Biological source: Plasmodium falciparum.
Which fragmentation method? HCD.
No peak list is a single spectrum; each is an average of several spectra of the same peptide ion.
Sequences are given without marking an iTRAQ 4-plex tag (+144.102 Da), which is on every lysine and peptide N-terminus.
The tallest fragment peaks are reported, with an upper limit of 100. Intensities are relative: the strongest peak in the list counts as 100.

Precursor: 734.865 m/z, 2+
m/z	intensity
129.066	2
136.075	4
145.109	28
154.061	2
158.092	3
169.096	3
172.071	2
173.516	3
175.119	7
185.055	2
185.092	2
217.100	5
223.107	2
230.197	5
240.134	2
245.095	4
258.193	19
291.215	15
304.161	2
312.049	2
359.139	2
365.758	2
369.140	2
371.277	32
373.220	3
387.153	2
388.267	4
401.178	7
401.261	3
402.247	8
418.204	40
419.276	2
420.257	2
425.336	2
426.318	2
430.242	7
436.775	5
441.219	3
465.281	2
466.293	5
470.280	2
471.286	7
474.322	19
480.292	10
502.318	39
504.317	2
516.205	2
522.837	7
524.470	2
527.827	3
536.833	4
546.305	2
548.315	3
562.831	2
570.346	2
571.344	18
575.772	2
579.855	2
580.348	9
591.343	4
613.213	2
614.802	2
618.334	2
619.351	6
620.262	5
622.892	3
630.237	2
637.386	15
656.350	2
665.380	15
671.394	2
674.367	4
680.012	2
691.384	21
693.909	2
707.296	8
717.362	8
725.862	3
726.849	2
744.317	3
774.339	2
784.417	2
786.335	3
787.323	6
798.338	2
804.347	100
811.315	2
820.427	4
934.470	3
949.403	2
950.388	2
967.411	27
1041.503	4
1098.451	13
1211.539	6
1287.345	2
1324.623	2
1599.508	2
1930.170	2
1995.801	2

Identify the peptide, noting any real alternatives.
IIMYPSSDNER 0.99

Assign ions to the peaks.
immonium Y (136.08), tag ion (145.11), y1-NH3 (158.09), y1 (175.12), internal PS (185.09), a1 (230.20), b1 (258.19), y2 (304.16), b2 (371.28), internal PSSD (387.15), y3-NH3 (401.18), y3 (418.20), a3 (474.32), b3 (502.32), y4-NH3 (516.21), y5 (620.26), internal PSSDNE (630.24), a4 (637.39), b4 (665.38), y6 (707.30), p-H2O++ (725.86), y7-H2O (786.34), y7-NH3 (787.32), y7 (804.35), y8-H2O (949.40), y8-NH3 (950.39), y8 (967.41), y9 (1098.45), y10 (1211.54)

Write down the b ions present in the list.
b1, b2, b3 and b4.